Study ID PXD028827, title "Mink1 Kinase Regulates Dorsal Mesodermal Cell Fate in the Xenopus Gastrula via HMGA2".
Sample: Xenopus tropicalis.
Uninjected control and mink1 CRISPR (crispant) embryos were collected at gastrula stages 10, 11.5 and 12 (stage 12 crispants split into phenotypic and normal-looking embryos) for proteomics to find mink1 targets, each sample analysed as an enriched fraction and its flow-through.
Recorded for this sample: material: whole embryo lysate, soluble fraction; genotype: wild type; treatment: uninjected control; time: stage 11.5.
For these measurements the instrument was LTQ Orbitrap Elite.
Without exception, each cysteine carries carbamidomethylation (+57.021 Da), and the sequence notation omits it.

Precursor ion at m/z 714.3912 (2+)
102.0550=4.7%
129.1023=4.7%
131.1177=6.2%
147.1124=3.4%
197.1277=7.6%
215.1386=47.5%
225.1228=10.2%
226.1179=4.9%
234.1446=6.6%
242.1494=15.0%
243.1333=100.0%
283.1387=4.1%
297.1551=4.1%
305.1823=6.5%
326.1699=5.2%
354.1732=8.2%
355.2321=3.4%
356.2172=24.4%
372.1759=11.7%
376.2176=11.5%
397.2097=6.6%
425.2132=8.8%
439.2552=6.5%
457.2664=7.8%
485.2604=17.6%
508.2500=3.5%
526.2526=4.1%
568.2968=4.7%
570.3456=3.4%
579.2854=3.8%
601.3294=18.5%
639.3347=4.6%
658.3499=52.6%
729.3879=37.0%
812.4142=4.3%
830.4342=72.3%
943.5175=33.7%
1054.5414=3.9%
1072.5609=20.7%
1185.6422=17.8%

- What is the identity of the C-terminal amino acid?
  Lysine [K].

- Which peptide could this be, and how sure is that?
  #1 LQ[Deamidated]LEITAGPQAASK, 99%

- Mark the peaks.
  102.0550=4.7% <imm. E>
129.1023=4.7% <y_1-18>
131.1177=6.2% <?>
147.1124=3.4% <y_1>
197.1277=7.6% <?>
215.1386=47.5% <a_2>
225.1228=10.2% <b_2-18>
226.1179=4.9% <internal-PQ>
234.1446=6.6% <y_2>
242.1494=15.0% <?>
243.1333=100.0% <b_2>
283.1387=4.1% <internal-GPQ>
297.1551=4.1% <internal-PQA>
305.1823=6.5% <y_3>
326.1699=5.2% <?>
354.1732=8.2% <internal-AGPQ>
355.2321=3.4% <?>
356.2172=24.4% <b_3>
372.1759=11.7% <internal-Q[Deamidated]LE>
376.2176=11.5% <y_4>
397.2097=6.6% <?>
425.2132=8.8% <?>
439.2552=6.5% <?>
457.2664=7.8% <a_4>
485.2604=17.6% <b_4>
508.2500=3.5% <?>
526.2526=4.1% <?>
568.2968=4.7% <?>
570.3456=3.4% <?>
579.2854=3.8% <?>
601.3294=18.5% <y_6>
639.3347=4.6% <?>
658.3499=52.6% <y_7>
729.3879=37.0% <y_8>
812.4142=4.3% <?>
830.4342=72.3% <y_9>
943.5175=33.7% <y_10>
1054.5414=3.9% <y_11-18>
1072.5609=20.7% <y_11>
1185.6422=17.8% <y_12>